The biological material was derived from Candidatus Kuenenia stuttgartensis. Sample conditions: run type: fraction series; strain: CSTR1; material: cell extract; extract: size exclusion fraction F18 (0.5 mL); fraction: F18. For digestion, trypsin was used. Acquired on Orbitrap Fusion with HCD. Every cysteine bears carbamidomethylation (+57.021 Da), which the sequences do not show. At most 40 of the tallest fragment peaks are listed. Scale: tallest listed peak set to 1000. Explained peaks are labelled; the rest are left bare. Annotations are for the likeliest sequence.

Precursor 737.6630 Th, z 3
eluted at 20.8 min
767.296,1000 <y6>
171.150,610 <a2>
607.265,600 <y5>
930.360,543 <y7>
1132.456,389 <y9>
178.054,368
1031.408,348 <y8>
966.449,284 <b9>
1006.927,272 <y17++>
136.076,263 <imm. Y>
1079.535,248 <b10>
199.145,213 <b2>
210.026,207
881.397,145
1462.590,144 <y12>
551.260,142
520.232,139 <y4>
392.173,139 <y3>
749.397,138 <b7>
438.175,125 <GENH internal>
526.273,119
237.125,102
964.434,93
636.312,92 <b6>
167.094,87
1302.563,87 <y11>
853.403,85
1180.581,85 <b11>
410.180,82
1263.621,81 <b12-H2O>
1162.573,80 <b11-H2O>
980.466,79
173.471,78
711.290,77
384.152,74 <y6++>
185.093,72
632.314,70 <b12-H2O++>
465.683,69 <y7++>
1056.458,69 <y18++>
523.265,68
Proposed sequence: VVGENHICGITTYCSQCGR, 99%
Mods: only the fixed ones
Precursor error: +0.2 ppm
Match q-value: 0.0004
Neutral mass: 2209.967 Da
Stretches of unproven order: G3-H6, C17-R19